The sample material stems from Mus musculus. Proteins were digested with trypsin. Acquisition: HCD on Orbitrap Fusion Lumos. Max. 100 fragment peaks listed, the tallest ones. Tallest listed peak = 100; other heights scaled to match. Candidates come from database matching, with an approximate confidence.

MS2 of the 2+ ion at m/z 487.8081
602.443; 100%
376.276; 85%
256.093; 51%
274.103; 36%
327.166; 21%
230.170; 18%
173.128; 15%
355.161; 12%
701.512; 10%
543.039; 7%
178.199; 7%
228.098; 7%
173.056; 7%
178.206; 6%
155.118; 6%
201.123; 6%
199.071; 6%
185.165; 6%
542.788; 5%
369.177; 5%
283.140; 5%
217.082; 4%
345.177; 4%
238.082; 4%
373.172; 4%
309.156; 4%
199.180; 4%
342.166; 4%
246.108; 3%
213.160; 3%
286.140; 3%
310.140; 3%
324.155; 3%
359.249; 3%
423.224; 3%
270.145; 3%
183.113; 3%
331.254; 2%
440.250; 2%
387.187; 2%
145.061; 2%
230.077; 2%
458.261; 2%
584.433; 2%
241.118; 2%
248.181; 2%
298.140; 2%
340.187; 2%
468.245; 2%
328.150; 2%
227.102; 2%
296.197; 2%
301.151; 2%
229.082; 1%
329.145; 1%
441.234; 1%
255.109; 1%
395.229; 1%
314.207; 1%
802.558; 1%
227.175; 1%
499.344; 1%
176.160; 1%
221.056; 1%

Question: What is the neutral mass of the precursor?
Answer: 973.602 Da, from (m/z − 1.00728) × 2.

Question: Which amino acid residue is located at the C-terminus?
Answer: Residue: lysine (K).

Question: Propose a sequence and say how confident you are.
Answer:
- GDTVLLK(+229.16) (85%)

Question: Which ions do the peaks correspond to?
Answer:
602.44: y3+
376.28: y1+
256.09: b3-H2O+
274.10: b3+
230.17: cleaved tag
173.13: int. TV-CO
355.16: b4-H2O+
701.51: y4+
173.06: b2+
201.12: int. TV
199.07: int. DT-H2O
185.17: int. VL-CO
217.08: int. DT
345.18: a4+
373.17: b4+
199.18: int. LL-CO
246.11: a3+
213.16: int. VL
359.25: y1-NH3+
183.11: int. TV-H2O
145.06: a2+
584.43: y3-H2O+
468.25: b5-H2O+
296.20: int. TVL-H2O
314.21: int. TVL
802.56: y5+
227.18: int. LL

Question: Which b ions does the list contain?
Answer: b2, b3 and b4.

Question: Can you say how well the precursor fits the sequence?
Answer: The expected m/z is 487.8078, making the error +0.6 ppm.

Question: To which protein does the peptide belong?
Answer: Netrin receptor DCC (Dcc, P70211), residues 154 to 160; the same sequence is also encoded elsewhere (other genes: 1).

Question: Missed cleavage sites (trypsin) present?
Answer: Count: 0.